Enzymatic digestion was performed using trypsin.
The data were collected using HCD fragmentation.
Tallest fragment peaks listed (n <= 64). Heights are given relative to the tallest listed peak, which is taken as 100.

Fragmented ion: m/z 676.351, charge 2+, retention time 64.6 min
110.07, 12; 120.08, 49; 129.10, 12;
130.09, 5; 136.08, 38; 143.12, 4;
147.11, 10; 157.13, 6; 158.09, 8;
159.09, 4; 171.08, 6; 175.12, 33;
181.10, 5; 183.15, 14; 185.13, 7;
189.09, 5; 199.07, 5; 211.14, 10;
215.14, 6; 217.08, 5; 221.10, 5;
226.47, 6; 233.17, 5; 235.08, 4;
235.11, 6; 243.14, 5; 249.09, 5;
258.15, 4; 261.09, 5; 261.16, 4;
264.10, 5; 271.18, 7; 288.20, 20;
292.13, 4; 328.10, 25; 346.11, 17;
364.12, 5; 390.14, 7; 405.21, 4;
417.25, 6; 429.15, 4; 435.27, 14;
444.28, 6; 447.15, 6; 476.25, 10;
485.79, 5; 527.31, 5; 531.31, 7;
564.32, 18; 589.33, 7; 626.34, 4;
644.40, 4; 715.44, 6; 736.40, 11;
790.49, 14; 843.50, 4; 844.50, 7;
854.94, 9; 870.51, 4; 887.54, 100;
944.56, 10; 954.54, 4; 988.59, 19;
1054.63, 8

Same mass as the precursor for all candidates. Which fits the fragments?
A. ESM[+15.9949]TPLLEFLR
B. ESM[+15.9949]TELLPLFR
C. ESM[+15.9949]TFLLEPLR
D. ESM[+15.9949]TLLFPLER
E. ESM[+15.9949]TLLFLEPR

Best fit: A
The b and y ions that match come to 10 for A, 7 for B, 7 for C, 7 for D and 6 for E.

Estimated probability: 99%
Fragment matches: 120.08 = imm F, 158.09 = y1-NH3+, 175.12 = y1+, 183.15 = internal-PL-CO, 189.09 = a2+, 199.07 = b2-H2O+, 211.14 = internal-PL, 215.14 = internal-LE-CO, 217.08 = b2+, 221.10 = internal-M[+15.9949]T-CO, 233.17 = internal-FL-CO, 235.08 = internal-SM[+15.9949], 243.14 = internal-LE, 249.09 = internal-M[+15.9949]T, 261.16 = internal-FL, 271.18 = y2-NH3+, 288.20 = y2+, 346.11 = b3-H2O+, 364.12 = b3+, 435.27 = y3+, 444.28 = y7++, 447.15 = b4-H2O+, 485.79 = y8-H2O++, 564.32 = y4+, 790.49 = y6+, 870.51 = y7-NH3+, 887.54 = y7+, 988.59 = y8+